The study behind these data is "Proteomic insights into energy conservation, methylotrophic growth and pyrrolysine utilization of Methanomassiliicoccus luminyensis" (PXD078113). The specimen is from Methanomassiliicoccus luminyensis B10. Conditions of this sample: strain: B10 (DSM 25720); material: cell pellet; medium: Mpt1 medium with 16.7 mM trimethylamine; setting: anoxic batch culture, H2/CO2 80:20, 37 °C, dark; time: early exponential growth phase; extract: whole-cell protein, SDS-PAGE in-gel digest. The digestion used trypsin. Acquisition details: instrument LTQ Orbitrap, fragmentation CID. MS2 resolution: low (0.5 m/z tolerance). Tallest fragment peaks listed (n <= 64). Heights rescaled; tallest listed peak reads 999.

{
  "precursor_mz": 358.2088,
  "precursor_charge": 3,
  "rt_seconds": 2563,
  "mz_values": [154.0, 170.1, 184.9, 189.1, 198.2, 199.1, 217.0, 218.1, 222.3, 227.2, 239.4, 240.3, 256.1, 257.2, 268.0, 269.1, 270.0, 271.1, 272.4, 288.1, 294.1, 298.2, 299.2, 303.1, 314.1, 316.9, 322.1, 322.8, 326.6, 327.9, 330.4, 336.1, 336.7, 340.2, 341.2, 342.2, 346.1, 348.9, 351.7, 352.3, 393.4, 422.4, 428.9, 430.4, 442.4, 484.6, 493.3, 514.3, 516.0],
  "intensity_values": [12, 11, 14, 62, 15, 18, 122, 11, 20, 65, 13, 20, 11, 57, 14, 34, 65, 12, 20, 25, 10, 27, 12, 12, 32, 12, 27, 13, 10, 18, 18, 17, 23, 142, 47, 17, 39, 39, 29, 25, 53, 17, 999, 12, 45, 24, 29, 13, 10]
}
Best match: SEAIRDLIR
Est. probability: 0.99
Modified residues: none; Calculated monoisotopic mass: 1071.6037 Da; Precursor mass error: +0.9 ppm; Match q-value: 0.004; Observed mass: 1071.605 Da; Stretches of unproven order: A3-R9
Matched peaks:
428.9	y7(2+)
217.0	b2
189.1	a2
493.3	y8(2+)